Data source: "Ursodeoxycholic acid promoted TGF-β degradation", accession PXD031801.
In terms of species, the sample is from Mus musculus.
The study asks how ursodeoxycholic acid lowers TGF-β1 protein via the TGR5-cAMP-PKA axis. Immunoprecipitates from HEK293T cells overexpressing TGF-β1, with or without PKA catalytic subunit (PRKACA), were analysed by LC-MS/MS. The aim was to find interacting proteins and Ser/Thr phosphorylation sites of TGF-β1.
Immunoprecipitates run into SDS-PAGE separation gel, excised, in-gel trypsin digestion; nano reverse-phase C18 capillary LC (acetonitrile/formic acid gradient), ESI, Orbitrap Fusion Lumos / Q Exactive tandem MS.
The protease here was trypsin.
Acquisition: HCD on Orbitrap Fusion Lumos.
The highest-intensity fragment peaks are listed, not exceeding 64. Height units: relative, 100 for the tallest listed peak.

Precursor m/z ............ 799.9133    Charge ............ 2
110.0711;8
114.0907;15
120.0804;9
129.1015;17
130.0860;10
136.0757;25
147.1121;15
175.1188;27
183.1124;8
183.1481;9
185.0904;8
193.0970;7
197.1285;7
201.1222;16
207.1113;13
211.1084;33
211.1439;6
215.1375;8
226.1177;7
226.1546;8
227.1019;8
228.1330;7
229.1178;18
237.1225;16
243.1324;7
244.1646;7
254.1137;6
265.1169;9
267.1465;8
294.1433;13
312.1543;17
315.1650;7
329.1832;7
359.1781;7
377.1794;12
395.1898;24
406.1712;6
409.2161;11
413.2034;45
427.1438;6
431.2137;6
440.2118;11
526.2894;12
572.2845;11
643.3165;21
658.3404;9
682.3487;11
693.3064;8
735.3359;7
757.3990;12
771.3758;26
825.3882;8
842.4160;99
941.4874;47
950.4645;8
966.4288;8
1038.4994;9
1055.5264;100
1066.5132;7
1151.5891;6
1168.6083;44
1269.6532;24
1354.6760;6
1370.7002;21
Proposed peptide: [+42.0106]-VSTTLNVAQAYYAR (0.85)
Modifications: acetylation on the N-terminus
Chemical formula: C71H111N19O23
Precursor error: +1.3 ppm
Share of listed intensity explained: 68%
Bonds covered: 11 of 13
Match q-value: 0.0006
From protein: Unconventional myosin-Ib (Myo1b, P46735)
Location: 336-349
Protein's organism: Mus musculus
Measured neutral mass: 1597.812 Da
Order taken from the database: V1-S2, Y12-A13
Ion assignments:
m/z 114.0907: a1
m/z 136.0757: immonium Y
m/z 175.1188: y1
m/z 197.1285: TL-H2O internal
m/z 201.1222: a2
m/z 211.1084: b2-H2O
m/z 215.1375: TL internal
m/z 228.1330: LN internal
m/z 229.1178: b2
m/z 312.1543: b3-H2O
m/z 329.1832: TLN internal
m/z 409.2161: y3
m/z 413.2034: b4-H2O
m/z 431.2137: b4
m/z 526.2894: b5-H2O
m/z 572.2845: y4
m/z 643.3165: y5
m/z 658.3404: b6
m/z 757.3990: b7
m/z 771.3758: y6
m/z 825.3882: y7-NH3
m/z 842.4160: y7
m/z 941.4874: y8
m/z 1038.4994: y9-NH3
m/z 1055.5264: y9
m/z 1151.5891: y10-NH3
m/z 1168.6083: y10
m/z 1269.6532: y11
m/z 1370.7002: y12